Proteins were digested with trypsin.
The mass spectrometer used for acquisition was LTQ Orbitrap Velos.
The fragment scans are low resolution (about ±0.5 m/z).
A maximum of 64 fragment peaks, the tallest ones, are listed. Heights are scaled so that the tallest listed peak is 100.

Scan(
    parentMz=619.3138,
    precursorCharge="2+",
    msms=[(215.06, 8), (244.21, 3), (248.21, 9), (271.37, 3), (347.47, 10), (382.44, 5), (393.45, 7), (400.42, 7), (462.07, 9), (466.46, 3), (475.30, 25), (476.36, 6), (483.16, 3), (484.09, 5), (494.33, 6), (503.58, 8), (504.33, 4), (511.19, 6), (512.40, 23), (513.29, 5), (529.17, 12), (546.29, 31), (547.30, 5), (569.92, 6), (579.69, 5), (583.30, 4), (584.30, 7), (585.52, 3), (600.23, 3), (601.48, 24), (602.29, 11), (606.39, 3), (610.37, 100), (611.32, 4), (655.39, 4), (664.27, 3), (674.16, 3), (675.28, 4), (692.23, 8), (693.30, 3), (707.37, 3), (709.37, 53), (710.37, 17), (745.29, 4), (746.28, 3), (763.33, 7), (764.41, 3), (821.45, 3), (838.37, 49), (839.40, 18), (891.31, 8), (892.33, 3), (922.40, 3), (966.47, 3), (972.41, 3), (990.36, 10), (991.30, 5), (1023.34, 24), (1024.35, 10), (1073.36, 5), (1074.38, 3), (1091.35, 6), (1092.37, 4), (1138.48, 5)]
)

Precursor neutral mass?
1236.613 Da; that is (m/z − 1.00728) times 2.

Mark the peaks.
248.21: y2 +TK, 475.30: y4 +QV, 546.29: y5 +A, 709.37: y6 +Y, 838.37: y7 +E, 966.47: y8 +Q, 1023.34: y9 +G, 512.40: y9^2, 1138.48: y10 +D, 215.06: b2 +VD, 529.17: b5 +GQE, 692.23: b6 +Y, 763.33: b7 +A, 891.31: b8 +Q, 990.36: b9 +V, 821.45: y7-17, 511.19: b5-18, 674.16: b6-18, 675.28: b6-17, 745.29: b7-18, 972.41: b9-18, 1073.36: b10-18, 244.21: a3, 664.27: a6, 610.37: parent-18^2, 476.36: y4 M+1, 547.30: y5 M+1, 693.30: b6 M+1, 710.37: y6 M+1, 764.41: b7 M+1, 839.40: y7 M+1, 892.33: b8 M+1, 991.30: b9 M+1, 1024.35: y9 M+1

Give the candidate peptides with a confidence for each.
VDGQEYAQVTK
Match probability: 90%

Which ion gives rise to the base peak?
The ion at m/z 610.37 is parent-18^2, corresponding to the whole peptide after loss of water.

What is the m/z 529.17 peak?
m/z 529.17 is b5: the first 5 residues (VDGQE), charge 1+.

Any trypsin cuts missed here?
Zero.